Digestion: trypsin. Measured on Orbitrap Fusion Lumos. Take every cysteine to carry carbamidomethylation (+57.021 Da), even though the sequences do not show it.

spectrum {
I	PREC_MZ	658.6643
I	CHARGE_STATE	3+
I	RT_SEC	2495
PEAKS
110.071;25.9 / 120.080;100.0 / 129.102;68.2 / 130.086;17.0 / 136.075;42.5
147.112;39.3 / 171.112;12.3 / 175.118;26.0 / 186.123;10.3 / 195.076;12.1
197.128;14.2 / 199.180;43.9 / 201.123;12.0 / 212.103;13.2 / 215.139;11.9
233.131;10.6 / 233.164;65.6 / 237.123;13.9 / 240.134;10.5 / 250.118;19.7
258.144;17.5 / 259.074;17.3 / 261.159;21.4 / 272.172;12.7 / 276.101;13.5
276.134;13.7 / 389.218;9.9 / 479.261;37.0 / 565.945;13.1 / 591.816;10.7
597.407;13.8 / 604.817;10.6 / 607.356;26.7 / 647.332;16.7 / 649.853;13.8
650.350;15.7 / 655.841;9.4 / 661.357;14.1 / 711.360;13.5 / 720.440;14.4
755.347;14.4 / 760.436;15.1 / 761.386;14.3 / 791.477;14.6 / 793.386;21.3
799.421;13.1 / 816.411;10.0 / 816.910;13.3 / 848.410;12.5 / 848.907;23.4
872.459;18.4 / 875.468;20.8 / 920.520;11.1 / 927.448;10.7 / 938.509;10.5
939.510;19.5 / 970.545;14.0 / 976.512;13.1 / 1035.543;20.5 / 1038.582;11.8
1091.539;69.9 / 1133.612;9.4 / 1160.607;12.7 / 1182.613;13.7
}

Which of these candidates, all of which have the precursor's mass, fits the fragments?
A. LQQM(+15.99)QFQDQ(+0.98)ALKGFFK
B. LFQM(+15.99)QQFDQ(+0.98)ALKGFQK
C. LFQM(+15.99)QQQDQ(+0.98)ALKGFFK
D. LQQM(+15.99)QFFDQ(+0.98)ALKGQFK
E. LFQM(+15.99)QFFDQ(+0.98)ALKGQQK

B fits best.

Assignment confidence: secure, 99%
Labelled peaks: immonium F 120.080; y1-18 129.102; y1-17 130.086; y1 147.112; internal KG 186.123; a2 233.164; y4(2+) 240.134; y2-17 258.144; b2 261.159; internal QM(+15.99) 276.101; internal FQ 276.134; b3 389.218; y4 479.261; y10(2+) 591.816; y5 607.356; y11-17(2+) 647.332; y11(2+) 655.841; y12-17(2+) 711.360; y6 720.440; y13-64(2+) 761.386; y7 791.477; y13(2+) 793.386; y14-18(2+) 848.410; y14-17(2+) 848.907; y8 920.520; y9 1035.543; y10 1182.613